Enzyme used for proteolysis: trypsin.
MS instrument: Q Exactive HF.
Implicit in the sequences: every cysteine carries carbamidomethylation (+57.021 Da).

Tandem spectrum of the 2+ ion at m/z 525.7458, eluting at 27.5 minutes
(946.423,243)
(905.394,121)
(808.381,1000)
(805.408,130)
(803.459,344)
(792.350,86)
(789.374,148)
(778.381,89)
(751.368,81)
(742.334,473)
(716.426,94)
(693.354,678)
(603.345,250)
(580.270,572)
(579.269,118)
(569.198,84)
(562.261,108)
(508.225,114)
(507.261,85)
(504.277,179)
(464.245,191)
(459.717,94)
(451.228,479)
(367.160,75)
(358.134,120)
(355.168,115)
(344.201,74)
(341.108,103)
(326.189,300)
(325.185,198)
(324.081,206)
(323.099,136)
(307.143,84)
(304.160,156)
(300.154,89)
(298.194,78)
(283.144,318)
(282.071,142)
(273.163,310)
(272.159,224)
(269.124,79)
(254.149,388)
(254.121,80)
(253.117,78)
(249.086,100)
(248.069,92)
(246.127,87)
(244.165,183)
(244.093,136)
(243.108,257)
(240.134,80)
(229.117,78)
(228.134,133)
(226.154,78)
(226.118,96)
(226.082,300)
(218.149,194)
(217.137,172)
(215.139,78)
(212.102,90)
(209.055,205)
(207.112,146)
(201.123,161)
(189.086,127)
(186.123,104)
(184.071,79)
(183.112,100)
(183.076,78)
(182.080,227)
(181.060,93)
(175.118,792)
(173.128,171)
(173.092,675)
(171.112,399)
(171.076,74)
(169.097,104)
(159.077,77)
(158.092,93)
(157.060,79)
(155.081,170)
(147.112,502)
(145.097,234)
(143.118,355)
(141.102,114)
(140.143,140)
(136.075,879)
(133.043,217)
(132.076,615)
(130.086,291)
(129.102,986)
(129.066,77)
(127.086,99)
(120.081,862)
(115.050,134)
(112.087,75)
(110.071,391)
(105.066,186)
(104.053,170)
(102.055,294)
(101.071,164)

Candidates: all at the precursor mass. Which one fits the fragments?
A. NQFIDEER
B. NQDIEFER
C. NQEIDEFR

(B)

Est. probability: 99%
Assignments: 101.07 is imm(Q); 102.06 is imm(E); 112.09 is imm(R-NH3); 120.08 is imm(F); 158.09 is y1-NH3; 175.12 is y1; 226.08 is b2-NH3; 243.11 is b2; 304.16 is y2; 341.11 is b3-NH3; 358.13 is b3; 451.23 is y3; 459.72 is y7-H2O²⁺; 562.26 is y4-H2O; 580.27 is y4; 693.35 is y5; 808.38 is y6